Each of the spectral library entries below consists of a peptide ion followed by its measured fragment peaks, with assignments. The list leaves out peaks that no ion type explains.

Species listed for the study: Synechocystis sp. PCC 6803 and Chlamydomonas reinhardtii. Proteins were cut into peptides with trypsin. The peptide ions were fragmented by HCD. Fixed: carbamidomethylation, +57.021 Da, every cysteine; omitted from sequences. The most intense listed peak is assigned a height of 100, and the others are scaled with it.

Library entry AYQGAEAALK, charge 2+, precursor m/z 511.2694
mz:136.076 intensity:100 id:Imm-Y
mz:207.113 intensity:98 id:a2
mz:659.371 intensity:64 id:y7
mz:770.405 intensity:38 id:y8-NH3
mz:385.213 intensity:27 id:y8-H2O^2
mz:787.429 intensity:26 id:y8
mz:147.113 intensity:24 id:y1
mz:402.270 intensity:20 id:y4
mz:260.197 intensity:16 id:y2
mz:129.102 intensity:14 id:y1-H2O
mz:331.232 intensity:13 id:y3
mz:235.108 intensity:11 id:b2
mz:531.311 intensity:11 id:y5
mz:292.128 intensity:8 id:internal-YQ
Confidence: very high